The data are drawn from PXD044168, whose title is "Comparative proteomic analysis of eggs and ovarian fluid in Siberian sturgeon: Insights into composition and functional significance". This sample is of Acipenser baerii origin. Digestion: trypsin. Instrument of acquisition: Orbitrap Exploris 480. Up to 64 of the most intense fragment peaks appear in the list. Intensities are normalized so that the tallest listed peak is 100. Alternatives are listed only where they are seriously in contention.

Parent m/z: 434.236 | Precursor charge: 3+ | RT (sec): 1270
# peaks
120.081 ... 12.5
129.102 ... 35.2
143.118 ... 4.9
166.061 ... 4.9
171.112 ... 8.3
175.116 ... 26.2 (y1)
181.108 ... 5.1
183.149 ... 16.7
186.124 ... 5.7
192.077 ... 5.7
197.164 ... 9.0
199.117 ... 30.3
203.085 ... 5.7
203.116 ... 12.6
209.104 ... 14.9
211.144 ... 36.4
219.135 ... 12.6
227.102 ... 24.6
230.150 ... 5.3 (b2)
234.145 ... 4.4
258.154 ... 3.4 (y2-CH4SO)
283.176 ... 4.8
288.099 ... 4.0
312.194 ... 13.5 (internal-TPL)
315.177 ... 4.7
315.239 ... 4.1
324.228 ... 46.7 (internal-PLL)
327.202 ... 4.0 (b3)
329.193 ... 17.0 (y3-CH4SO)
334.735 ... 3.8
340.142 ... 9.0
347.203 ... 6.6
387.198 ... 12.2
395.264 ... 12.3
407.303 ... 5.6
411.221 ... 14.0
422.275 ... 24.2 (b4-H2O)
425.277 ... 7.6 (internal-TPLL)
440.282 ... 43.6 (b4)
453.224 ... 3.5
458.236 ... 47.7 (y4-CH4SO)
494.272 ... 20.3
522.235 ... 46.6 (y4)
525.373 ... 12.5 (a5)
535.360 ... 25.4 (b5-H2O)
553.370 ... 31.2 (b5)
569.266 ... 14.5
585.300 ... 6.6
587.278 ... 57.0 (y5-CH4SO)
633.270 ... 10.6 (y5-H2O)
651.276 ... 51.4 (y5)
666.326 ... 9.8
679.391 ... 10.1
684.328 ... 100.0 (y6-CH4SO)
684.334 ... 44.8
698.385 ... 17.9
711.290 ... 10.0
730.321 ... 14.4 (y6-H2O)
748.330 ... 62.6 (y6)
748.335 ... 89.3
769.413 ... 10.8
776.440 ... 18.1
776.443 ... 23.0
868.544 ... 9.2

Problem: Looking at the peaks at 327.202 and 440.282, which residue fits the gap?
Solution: Delta = 113.080; match: leucine or isoleucine (L/I) (residue mass 113.084).

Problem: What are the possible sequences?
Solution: KTPLLPEEAM[Oxidation]R
How sure: 99%

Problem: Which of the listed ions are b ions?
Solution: b2, b3, b4 and b5.

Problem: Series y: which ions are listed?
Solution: y1, y4, y5 and y6.

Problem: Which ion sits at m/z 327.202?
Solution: The peak at m/z 327.202 comes from b3, that is, the first 3 residues (KTP), charge 1+.